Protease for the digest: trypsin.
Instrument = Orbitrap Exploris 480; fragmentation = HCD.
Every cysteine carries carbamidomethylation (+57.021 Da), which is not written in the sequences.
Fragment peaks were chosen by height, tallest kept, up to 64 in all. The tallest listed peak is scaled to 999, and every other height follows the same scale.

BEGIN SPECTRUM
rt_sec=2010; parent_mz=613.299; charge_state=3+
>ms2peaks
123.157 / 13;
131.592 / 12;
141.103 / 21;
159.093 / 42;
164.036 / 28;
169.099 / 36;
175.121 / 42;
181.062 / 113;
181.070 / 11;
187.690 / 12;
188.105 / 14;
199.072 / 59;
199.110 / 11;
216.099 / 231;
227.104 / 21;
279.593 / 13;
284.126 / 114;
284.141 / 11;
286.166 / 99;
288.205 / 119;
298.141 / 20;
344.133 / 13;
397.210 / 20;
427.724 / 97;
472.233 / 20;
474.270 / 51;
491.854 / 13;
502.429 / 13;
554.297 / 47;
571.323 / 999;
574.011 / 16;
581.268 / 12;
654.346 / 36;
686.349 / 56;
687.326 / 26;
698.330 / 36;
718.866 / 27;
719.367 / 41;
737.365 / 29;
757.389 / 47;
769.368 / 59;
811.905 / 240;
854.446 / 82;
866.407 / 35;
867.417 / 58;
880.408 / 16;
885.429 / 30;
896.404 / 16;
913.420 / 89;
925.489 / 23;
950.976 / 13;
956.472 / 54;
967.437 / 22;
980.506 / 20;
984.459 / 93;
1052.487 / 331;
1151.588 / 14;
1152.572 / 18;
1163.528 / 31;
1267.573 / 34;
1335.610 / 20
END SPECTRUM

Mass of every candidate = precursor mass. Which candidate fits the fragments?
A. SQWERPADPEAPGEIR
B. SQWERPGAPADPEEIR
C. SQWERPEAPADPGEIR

SQWERPEAPADPGEIR, option C.

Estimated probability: 99%
Explained peaks:
175.121: y1
288.205: y2
474.270: y4
571.323: y5
286.166: y5++
686.349: y6
757.389: y7
854.446: y8
427.724: y8++
925.489: y9
1151.588: y11
654.346: y12++
718.866: y13++
811.905: y14++
216.099: b2
687.326: b5
913.420: b7
984.459: b8
1267.573: b11
554.297: y5-NH3
867.417: y15-NH3++
199.072: b2-NH3
896.404: b7-NH3
967.437: b8-NH3
188.105: a2
885.429: a7
956.472: a8
141.103: AP-CO internal
169.099: AP internal
199.110: PE-CO internal
227.104: PE internal
284.126: PAD internal
298.141: PEA internal
397.210: PGEI internal
472.233: WER internal
159.093: imm W
719.367: y13++ isotope